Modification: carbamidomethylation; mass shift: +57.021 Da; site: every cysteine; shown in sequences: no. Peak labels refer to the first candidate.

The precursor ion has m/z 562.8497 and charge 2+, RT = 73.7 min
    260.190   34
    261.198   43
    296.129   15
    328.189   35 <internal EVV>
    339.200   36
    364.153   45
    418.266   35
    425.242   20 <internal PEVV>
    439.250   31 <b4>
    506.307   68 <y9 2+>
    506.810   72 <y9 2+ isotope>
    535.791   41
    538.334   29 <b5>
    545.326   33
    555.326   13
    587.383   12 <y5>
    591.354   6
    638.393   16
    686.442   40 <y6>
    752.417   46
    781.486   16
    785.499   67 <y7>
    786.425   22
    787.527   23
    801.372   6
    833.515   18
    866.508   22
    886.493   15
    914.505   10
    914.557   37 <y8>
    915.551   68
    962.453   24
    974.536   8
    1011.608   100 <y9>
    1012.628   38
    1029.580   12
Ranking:
* LPEVVLVDLK: confident, 99%
Modifications: none; Precursor mass error: -0.4 ppm; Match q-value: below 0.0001; From protein: DNA 3'-5' helicase (Q8RIU3); Residues: 468-477; Measured neutral mass: 1123.685 Da; Order not shown by the fragments: L6-K10

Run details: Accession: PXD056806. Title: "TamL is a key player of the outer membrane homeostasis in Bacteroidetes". The biological material was derived from Flavobacterium johnsoniae. The sample: medium: CYE medium. The proteins had been digested by trypsin. Instrument for these spectra: timsTOF Pro.